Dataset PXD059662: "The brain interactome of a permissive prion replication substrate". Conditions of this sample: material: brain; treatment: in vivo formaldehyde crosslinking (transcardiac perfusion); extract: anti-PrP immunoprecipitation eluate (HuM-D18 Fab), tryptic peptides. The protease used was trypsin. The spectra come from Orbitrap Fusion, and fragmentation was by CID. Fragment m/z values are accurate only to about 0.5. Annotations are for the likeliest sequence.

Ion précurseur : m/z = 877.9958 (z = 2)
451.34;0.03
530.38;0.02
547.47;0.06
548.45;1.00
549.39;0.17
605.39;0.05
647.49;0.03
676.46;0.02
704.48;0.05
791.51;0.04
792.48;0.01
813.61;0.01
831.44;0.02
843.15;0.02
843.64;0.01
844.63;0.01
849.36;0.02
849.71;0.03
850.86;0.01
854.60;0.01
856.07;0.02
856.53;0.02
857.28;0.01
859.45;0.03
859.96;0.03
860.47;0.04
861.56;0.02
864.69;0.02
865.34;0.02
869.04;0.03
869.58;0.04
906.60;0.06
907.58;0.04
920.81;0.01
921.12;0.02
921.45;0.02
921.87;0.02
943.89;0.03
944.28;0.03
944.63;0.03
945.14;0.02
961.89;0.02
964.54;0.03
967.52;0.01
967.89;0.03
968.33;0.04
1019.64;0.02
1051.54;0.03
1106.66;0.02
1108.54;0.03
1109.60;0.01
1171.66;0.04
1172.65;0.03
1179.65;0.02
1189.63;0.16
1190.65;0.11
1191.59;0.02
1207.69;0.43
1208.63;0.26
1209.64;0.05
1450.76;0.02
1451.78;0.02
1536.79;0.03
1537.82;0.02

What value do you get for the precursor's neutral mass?
In daltons, 1753.977, from (m/z − 1.00728) × 2.

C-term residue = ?
K, that is, lysine.

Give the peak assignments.
451.34: y1 +K[iTRAQ8plex]
548.45: y2 +P
647.49: y3 +V
704.48: y4 +G
791.51: y5 +S
906.60: y6 +D
1019.64: y7 +L
964.54: b9
1051.54: b10 +S
1108.54: b11 +G
1207.69: b12 +V
530.38: y2-H2O
831.44: b8-H2O
1189.63: b12-H2O
869.04: p-H2O^2+
549.39: y2 isotope
792.48: y5 isotope
907.58: y6 isotope
1109.60: b11 isotope
1190.65: b12-H2O isotope
1208.63: b12 isotope

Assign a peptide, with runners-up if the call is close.
LIYATSSLDSGVPK[iTRAQ8plex] [99%]

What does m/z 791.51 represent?
m/z 791.51 corresponds to y5, i.e. the last 5 residues (SGVPK), charge 1+.